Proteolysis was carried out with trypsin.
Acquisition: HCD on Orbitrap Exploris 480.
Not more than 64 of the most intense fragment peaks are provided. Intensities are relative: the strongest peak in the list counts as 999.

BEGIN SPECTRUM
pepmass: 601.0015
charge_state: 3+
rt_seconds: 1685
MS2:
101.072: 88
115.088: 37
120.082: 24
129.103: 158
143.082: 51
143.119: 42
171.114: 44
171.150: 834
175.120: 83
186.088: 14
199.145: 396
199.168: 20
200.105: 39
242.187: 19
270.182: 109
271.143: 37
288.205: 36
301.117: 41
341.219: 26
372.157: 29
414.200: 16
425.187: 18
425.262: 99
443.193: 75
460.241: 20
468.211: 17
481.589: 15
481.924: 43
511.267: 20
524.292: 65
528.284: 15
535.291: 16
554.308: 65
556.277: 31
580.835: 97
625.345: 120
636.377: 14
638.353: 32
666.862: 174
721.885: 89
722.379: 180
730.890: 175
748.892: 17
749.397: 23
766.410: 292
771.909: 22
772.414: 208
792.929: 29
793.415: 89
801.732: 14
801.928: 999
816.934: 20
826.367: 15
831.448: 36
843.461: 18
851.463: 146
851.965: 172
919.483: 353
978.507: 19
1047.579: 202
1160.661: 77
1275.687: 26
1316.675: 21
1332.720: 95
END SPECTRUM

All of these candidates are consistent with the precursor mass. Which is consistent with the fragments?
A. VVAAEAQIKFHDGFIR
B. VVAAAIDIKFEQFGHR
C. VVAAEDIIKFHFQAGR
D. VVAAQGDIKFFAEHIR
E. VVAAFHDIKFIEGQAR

D, which is VVAAQGDIKFFAEHIR. Ion types: b and y; matched: 9 for A, 8 for B, 8 for C, 23 for D and 9 for E.

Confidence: 99%
Identified fragments: 101.072 is imm Q | 115.088 is AA-CO internal | 120.082 is imm F | 143.082 is AA internal | 143.119 is VA-CO internal | 171.114 is VA internal | 171.150 is a2 | 175.120 is y1 | 186.088 is QG internal | 199.145 is b2 | 200.105 is AQ internal | 242.187 is a3 | 270.182 is b3 | 271.143 is AAQ internal | 288.205 is y2 | 301.117 is QGD internal | 341.219 is b4 | 414.200 is QGDI internal | 425.262 is y3 | 460.241 is y7(2+) | 524.292 is y8(2+) | 554.308 is y4 | 580.835 is y9(2+) | 625.345 is y5 | 638.353 is y10(2+) | 666.862 is y11(2+) | 721.885 is y12-H2O(2+) | 722.379 is y12-NH3(2+) | 730.890 is y12(2+) | 748.892 is b14-NH3(2+) | 749.397 is b14-NH3(2+) iso1 | 766.410 is y13(2+) | 772.414 is y6 | 792.929 is y14-H2O(2+) | 793.415 is y14-NH3(2+) | 801.928 is y14(2+) | 851.463 is y15(2+) | 851.965 is y15(2+) iso1 | 919.483 is y7 | 1047.579 is y8 | 1160.661 is y9 | 1275.687 is y10 | 1332.720 is y11